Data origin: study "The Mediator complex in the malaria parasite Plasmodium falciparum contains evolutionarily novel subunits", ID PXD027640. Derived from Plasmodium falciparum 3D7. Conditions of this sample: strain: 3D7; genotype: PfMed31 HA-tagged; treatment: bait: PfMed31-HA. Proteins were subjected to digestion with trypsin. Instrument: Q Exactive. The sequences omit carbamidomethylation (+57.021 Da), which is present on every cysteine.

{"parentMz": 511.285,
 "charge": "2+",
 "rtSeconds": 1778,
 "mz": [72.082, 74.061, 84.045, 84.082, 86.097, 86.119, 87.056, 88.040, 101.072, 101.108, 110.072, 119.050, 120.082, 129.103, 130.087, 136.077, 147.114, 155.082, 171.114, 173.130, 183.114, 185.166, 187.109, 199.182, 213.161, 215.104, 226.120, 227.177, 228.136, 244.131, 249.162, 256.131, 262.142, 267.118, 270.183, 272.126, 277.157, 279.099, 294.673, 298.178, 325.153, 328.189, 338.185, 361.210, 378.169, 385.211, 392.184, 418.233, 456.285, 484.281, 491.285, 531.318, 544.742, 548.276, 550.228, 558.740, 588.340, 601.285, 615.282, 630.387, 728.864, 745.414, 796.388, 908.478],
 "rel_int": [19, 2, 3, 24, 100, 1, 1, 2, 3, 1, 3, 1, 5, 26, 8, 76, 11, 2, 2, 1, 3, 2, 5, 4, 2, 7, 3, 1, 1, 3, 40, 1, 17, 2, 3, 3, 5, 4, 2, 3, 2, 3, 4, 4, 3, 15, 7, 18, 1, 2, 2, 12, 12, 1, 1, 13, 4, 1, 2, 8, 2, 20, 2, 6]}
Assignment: LYDVLGVDK, fairly high
PTMs: none
Molecular formula: C47H76N10O15
Explained intensity: 83%
Bonds covered: 8 of 8
Organism: Plasmodium falciparum
Observed mass: 1020.555 Da
Fragment annotation:
| m/z | ion |
|---|---|
| 147.114 | y1 |
| 262.142 | y2 |
| 361.210 | y3 |
| 418.233 | y4 |
| 531.318 | y5 |
| 630.387 | y6 |
| 745.414 | y7 |
| 908.478 | y8 |
| 277.157 | b2 |
| 392.184 | b3 |
| 129.103 | y1-H2O |
| 130.087 | y1-NH3 |
| 244.131 | y2-H2O |
| 249.162 | a2 |
| 171.114 | int. LG |
| 185.166 | int. VL-CO |
| 187.109 | int. DV-CO |
| 213.161 | int. VL |
| 215.104 | int. DV |
| 270.183 | int. VLG |
| 272.126 | int. GVD |
| 279.099 | int. YD |
| 328.189 | int. DVL |
| 378.169 | int. YDV |
| 385.211 | int. DVLG |
| 72.082 | imm V |
| 84.082 | imm K-NH3 |
| 86.097 | imm L/I |
| 88.040 | imm D |
| 101.108 | imm K |
| 136.077 | imm Y |